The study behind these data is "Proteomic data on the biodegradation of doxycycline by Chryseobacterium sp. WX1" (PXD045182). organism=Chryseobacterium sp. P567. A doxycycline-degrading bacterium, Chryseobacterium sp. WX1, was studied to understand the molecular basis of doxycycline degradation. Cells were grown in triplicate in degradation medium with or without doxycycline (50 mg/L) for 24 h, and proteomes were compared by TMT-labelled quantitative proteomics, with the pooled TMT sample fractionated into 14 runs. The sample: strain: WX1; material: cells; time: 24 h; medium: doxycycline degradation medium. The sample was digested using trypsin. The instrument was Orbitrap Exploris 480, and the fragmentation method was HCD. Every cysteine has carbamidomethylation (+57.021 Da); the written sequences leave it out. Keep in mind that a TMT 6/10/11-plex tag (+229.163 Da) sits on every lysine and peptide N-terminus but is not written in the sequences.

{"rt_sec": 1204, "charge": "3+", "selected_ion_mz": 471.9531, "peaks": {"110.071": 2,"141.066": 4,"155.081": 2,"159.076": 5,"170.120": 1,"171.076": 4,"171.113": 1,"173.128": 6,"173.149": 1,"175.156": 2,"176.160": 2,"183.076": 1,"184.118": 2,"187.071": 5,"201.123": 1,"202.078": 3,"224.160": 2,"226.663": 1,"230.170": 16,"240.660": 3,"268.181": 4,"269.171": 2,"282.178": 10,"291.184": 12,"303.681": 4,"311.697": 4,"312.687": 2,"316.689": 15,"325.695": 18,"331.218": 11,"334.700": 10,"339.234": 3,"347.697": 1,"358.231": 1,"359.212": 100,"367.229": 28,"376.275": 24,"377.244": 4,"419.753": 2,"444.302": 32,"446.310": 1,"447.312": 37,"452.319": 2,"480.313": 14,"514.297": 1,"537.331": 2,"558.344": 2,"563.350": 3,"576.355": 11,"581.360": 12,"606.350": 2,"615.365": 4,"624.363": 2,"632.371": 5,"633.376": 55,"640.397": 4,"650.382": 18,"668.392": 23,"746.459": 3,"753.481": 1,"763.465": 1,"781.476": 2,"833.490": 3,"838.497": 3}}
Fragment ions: {"y1 +K": 376.275, "y2 +A": 447.312, "y2++": 224.160, "y3 +E": 576.355, "y4 +G": 633.376, "y5 +I": 746.459, "y6 +S": 833.490, "b1 +H": 367.229, "b1++": 184.118, "b2 +L": 480.313, "b2++": 240.660, "b3 +T": 581.360, "b3++": 291.184, "b4 +S": 668.392, "b4++": 334.700, "b5 +I": 781.476, "b6 +G": 838.497, "b6++": 419.753, "y3-H2O": 558.344, "y4-H2O": 615.365, "b3-H2O": 563.350, "b3-H2O++": 282.178, "b4-H2O": 650.382, "b4-H2O++": 325.695, "b5-H2O": 763.465, "a1": 339.234, "a2": 452.319, "a4": 640.397, "a5": 753.481, "GE-CO internal": 159.076, "IG internal": 171.113, "SI-CO internal": 173.128, "GE internal": 187.071, "SI internal": 201.123, "H immonium": 110.071, "intact tag": 230.170}
Candidate sequences:
1) HLTSIGEAK [0.99]
PTMs: only the fixed ones | Theoretical neutral mass: 1412.8393 Da | Precursor mass error: -1.3 ppm | Share of listed intensity explained: 62% | Bond coverage: 8 of 8 | From protein: Chaperone protein HtpG (htpG, A0A411DU22) | Precursor neutral mass: 1412.837 Da | Residues whose order the peaks leave open: none